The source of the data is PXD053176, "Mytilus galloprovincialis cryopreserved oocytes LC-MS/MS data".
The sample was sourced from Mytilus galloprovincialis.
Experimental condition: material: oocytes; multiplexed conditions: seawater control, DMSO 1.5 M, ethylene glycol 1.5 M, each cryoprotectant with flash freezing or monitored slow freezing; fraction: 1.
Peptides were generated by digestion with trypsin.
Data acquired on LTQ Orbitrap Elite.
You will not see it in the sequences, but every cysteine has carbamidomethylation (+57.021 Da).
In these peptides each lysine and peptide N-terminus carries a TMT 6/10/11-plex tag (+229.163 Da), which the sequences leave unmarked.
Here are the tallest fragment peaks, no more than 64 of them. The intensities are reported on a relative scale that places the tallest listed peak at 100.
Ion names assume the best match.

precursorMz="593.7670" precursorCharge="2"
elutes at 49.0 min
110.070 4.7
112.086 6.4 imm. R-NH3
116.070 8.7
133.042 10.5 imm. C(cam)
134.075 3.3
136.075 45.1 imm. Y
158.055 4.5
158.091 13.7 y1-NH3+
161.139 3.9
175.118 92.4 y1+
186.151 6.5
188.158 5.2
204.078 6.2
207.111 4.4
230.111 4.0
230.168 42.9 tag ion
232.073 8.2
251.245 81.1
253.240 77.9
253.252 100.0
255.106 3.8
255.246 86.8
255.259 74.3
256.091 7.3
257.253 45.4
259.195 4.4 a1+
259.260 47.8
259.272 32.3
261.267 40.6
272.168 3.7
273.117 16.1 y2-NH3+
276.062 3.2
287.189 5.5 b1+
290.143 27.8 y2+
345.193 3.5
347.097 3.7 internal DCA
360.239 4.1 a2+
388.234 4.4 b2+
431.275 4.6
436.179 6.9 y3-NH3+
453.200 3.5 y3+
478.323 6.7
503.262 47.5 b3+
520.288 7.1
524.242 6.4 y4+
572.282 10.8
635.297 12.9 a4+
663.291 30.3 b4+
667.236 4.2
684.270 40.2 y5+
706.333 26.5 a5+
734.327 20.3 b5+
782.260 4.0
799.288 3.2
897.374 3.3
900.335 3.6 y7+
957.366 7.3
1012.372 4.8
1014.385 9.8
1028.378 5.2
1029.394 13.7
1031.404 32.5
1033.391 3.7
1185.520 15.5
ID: GTDCAYDR - 0.99
Modified residues: only the fixed ones
Elemental formula: C45[13C]4H76N13[15N]O18S
Calculated monoisotopic mass: 1185.5287 Da
Mass error: -7.8 ppm
Explained intensity: 37%
Backbone bonds with an ion: 7 of 7
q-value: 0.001
Protein: Deoxyribonuclease-1-like protein (MGAL_10B007991, A0A8B6C1P9)
Protein positions: 153-160
Species: Mytilus galloprovincialis
Measured neutral mass: 1185.519 Da
Residues whose order the peaks leave open: none